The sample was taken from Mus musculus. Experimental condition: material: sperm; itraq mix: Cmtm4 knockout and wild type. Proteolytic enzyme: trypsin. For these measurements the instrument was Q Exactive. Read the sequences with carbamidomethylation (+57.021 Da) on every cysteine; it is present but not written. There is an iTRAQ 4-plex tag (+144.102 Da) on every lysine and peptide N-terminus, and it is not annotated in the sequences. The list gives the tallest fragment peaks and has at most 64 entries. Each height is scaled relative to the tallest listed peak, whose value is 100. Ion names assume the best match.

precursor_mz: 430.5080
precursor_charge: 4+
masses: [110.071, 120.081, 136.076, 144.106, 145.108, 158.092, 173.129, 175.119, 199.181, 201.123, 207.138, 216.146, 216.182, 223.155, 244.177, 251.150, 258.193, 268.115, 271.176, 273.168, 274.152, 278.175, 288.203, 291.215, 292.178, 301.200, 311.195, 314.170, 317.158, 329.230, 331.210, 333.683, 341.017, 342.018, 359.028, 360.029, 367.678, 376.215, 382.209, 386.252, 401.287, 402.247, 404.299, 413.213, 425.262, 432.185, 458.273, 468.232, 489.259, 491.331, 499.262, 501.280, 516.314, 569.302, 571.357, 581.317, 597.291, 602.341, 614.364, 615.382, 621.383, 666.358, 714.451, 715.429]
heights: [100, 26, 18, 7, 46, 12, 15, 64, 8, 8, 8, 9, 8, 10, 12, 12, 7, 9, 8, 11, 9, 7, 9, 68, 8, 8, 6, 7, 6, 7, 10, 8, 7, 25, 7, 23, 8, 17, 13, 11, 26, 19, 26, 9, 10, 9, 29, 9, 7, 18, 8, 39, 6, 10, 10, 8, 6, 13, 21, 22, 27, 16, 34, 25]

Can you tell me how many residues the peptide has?
The peptide is 12 residues long.

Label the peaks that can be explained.
110.071 [imm H]; 145.108 [cleaved tag]; 273.168 [b1]; 291.215 [y1]; 376.215 [b5 2+]; 386.252 [b2]; 404.299 [y2]; 491.331 [y3]; 501.280 [b3]; 614.364 [b4]

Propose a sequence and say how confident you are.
{"QLDLHLLNHSLK": "99%"}

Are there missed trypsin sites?
None present.

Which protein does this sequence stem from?
Outer dynein arm-docking complex subunit 2 (Odad2, B2RY50), residues 175 to 186.